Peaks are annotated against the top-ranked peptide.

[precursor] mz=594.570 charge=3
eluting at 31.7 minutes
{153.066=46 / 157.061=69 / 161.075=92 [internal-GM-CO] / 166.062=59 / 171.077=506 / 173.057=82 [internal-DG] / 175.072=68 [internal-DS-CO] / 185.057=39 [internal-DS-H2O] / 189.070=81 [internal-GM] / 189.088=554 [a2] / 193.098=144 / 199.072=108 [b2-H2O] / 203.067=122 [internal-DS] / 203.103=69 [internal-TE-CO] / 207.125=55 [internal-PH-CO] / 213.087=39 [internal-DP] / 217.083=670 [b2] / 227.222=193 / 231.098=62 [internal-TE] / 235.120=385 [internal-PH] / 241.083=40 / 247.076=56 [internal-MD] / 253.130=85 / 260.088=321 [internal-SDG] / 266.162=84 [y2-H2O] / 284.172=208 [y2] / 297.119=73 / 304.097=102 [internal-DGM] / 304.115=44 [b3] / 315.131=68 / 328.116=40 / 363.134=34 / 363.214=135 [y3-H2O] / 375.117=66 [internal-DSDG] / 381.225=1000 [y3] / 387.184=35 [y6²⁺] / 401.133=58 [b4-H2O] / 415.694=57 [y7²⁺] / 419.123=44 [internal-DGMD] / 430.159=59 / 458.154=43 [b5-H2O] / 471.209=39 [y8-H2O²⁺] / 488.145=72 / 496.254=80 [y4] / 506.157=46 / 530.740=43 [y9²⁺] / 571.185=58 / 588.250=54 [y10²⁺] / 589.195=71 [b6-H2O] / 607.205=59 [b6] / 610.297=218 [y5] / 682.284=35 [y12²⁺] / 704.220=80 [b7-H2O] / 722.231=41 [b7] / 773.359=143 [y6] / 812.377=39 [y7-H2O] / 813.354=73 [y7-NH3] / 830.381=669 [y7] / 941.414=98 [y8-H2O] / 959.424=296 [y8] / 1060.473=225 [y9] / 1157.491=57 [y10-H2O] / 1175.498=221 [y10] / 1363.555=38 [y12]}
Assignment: TDSDGMDTEGYNDPHK
How sure: near certain, 99%
Modified residues: none | Elemental formula: C71H104N20O32S | Calculated monoisotopic mass: 1780.6846 Da | Backbone bonds with an ion: 12 of 15 | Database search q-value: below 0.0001 | Protein: Heterogeneous nuclear ribonucleoprotein L (hnrnpl, Q7ZW09) | Order not fixed by the main ion series: T1-D2, G5-M6, H15-K16

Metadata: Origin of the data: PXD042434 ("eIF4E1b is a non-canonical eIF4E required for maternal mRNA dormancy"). The sample derives from Danio rerio. Anti-GFP agarose immunoprecipitation from oocyte or embryo lysates, on-bead tryptic digestion; nanoLC (PepMap C18, 120 min gradient) on Orbitrap Exploris 480 or Orbitrap Eclipse with FAIMS, data-dependent acquisition. The digest was prepared with trypsin. MS2 fragmentation method: HCD.